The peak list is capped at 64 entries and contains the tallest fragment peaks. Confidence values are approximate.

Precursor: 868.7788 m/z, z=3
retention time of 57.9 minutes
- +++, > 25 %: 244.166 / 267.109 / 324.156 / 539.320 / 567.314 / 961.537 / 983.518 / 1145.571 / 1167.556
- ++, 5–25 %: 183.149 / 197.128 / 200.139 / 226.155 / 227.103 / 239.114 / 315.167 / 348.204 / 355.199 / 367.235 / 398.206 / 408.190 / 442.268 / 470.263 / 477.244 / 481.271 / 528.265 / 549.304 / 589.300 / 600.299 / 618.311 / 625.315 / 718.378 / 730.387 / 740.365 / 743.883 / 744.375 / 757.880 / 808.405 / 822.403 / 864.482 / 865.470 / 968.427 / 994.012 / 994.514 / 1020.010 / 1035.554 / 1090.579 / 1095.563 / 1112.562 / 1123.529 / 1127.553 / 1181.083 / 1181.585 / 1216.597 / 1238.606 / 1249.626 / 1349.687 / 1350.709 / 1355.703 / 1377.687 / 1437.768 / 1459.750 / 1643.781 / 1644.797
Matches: unidentified

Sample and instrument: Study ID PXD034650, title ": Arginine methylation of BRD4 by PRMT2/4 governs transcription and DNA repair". In terms of species, the sample is from Homo sapiens. The study asks how PRMT2/4-mediated arginine methylation regulates BRD4 in transcription and DNA repair. Myc-BRD4 expressed in HEK293T cells was immunoprecipitated, gel-separated and digested to map arginine methylation sites by LC-MS/MS. Conditions of this sample: strain: HEK293T; material: Myc-BRD4 immunoprecipitate gel band; genotype: overexpression of Myc-BRD4. Protein cleavage by trypsin. Setup: Orbitrap Fusion Lumos, HCD.